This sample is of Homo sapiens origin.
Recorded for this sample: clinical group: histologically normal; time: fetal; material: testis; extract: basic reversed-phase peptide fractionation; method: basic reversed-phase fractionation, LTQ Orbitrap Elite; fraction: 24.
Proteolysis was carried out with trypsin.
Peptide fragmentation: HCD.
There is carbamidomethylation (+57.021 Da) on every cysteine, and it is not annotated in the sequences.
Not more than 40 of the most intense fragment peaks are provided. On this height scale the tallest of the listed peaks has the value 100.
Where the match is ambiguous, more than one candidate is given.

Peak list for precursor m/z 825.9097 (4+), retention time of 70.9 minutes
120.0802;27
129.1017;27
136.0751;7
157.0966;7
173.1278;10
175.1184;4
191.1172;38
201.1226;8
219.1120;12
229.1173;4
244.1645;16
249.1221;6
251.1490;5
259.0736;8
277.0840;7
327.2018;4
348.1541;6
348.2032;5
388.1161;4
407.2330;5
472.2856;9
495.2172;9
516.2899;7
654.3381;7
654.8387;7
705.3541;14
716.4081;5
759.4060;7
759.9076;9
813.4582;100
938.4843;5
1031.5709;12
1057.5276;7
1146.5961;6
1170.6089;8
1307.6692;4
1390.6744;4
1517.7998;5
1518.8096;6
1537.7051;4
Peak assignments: y1 = 175.1184, y4 = 472.2856, y6 = 716.4081, y7 = 813.4582, y7++ = 407.2330, y9 = 1057.5276, y10 = 1170.6089, y11 = 1307.6692, y11++ = 654.3381, y13 = 1517.7998, y13++ = 759.4060, b2 = 219.1120, b3 = 348.1541, a2 = 191.1172, int. SL-CO = 173.1278, int. SL = 201.1226, int. DL = 229.1173, int. IH = 251.1490, int. EM(+15.99)-H2O = 259.0736, int. EM(+15.99) = 277.0840, int. PIH = 348.2032, int. HIED = 495.2172, int. PIHIED = 705.3541, immonium F = 120.0802, y11++ isotope = 654.8387, y13++ isotope = 759.9076, y13 isotope = 1518.8096
Assignment: AFEM(+15.99)EFDLDKALEEVPIHIEDPPFPSLR (0.90)
Theoretical neutral mass: 3299.6060 Da; Precursor error: +1.1 ppm; Intensity explained: 76%; Cleavages seen: 10 of 27; Precursor neutral mass: 3299.610 Da